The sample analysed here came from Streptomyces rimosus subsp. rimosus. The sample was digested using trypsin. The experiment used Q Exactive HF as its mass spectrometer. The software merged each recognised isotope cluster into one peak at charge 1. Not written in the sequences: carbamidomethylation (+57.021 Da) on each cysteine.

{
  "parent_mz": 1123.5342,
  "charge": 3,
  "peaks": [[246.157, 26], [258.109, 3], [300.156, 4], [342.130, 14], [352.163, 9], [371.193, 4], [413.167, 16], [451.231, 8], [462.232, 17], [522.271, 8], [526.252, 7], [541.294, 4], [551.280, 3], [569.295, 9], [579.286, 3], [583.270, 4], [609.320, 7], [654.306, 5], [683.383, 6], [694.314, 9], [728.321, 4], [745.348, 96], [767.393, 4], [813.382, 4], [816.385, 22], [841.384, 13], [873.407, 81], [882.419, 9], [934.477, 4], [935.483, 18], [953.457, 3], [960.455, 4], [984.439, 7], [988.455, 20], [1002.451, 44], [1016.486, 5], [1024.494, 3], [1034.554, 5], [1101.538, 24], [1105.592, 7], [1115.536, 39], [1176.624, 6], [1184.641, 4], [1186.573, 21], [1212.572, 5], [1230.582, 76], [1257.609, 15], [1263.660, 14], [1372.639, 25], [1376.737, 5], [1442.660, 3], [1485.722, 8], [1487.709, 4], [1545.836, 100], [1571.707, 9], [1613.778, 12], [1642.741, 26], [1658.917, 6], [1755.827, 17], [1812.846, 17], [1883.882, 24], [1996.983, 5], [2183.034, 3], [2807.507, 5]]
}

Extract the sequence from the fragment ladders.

The precursor at m/z 1123.5342 with charge 3+ has a neutral mass of 3367.581 Da.

For the y series, read from the C-terminus and start from water plus a proton (19.018):
y2 246.157: +227.139 = possibly A + R, or L/I + N, or Q + V (order not shown)
y4 462.232: +216.075 = possibly D + T, or E + S (order not shown)
y? 745.348: +283.116 = possibly P + W (order not shown)
y? 816.385: +71.037 = A
y? 873.407: +57.022 = G
y? 1002.451: +129.044 = E
y? 1115.536: +113.085 = L/I
y? 1186.573: +71.037 = A
y? 1257.609: +71.036 = A
y? 1372.639: +115.030 = D
y? 1485.722: +113.083 = L/I
y? 1613.778: +128.056 = possibly Q, or A + G (order not shown)
How far from the last y ion to MH+? 1754.81 = a gap, not read here

From a start of one proton (1.007), the b ions read from the N-terminal end:
b? 352.163: +351.156 = a gap, not read here
b? 451.231: +99.068 = V
b? 522.271: +71.040 = A
b? 579.286: +57.015 = G
b? 694.314: +115.028 = D
b? 841.384: +147.070 = F
b? 988.455: +147.071 = F
b? 1101.538: +113.083 = L/I
b? 1230.582: +129.044 = E
b? 1442.660: +212.078 = possibly D + P (order not shown)
b? 1571.707: +129.047 = E
b? 1642.741: +71.034 = A
b? 1755.827: +113.086 = L/I
b? 1812.846: +57.019 = G
b? 1883.882: +71.036 = A
b? 1996.983: +113.101 = L/I
b? 2183.034: +186.051 = possibly A + D, or E + G (order not shown)

Result: <351.156>VAGDFFLE<212.078>EALGALDAALEGA<283.116><216.075><227.139>, incomplete where a mass is shown. L = Leu or Ile.

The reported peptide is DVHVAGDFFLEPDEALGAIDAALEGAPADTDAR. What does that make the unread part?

DVH weighs 351.154, for the gap of 351.156.
PD weighs 212.080, for the gap of 212.078.
PAD weighs 283.117, for the gap of 283.116.
TD weighs 216.075, for the gap of 216.075.
AR weighs 227.138, for the gap of 227.139.
Peptide mass: 3367.584 Da (calculated).

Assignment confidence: 0.99
Peak annotations: 246.157: y2; 258.109: DAA internal; 300.156: AID internal; 342.130: EPD internal; 352.163: b3; 371.193: EALG internal; 413.167: PDEA internal; 451.231: b4; 462.232: y4; 522.271: b5; 526.252: PDEAL internal; 579.286: b6; 583.270: PDEALG internal; 694.314: b7; 728.321: y7-NH3; 745.348: y7; 816.385: y8; 841.384: b8; 873.407: y9; 960.455: a9; 984.439: y10-H2O; 988.455: b9; 1002.451: y10; 1101.538: b10; 1115.536: y11; 1186.573: y12; 1212.572: b11-H2O; 1230.582: b11; 1257.609: y13; 1372.639: y14; 1442.660: b13; 1485.722: y15; 1571.707: b14; 1613.778: y17; 1642.741: b15; 1755.827: b16; 1812.846: b17; 1883.882: b18; 1996.983: b19; 2183.034: b21